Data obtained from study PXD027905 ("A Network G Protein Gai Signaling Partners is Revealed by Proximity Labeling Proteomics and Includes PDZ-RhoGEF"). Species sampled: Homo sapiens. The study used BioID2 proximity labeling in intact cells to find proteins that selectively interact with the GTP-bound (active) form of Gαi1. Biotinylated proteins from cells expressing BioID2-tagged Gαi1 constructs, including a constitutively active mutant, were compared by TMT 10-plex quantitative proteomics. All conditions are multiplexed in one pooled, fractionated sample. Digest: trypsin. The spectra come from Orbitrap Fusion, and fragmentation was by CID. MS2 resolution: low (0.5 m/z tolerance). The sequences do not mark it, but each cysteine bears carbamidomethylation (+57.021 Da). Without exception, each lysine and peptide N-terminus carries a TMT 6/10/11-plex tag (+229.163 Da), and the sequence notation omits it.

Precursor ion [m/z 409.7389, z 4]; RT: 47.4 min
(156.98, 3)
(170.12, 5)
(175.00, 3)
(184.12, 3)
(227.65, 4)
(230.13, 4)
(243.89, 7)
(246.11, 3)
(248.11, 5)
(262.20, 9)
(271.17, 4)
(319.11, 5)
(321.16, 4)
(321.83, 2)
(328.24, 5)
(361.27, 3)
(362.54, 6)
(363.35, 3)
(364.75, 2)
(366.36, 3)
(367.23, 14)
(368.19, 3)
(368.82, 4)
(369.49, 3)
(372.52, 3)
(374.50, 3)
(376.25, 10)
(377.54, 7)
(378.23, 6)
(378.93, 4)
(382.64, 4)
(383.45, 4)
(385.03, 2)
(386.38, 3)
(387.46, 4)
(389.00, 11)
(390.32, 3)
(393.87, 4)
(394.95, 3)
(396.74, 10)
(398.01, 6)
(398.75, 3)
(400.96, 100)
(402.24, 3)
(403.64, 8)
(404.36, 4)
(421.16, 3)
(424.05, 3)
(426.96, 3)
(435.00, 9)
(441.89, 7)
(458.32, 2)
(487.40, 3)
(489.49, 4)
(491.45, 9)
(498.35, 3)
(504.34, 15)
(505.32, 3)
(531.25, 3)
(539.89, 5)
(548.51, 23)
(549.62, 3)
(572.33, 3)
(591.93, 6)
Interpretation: HSSNLNLHQK
Reliability: almost certain
Lower-ranked matches: none close
Modifications: only the fixed ones
Monoisotopic mass: 1634.9258 Da
Precursor mass error: +0.4 ppm
Backbone bonds with an ion: 6 of 9
Order not fixed by the main ion series: N6-H8
Ion assignments: 376.25 = y1 | 504.34 = y2 | 435.00 = y5++ | 491.45 = y6++ | 548.51 = y7++ | 367.23 = b1 | 368.19 = b1 13C | 505.32 = y2 13C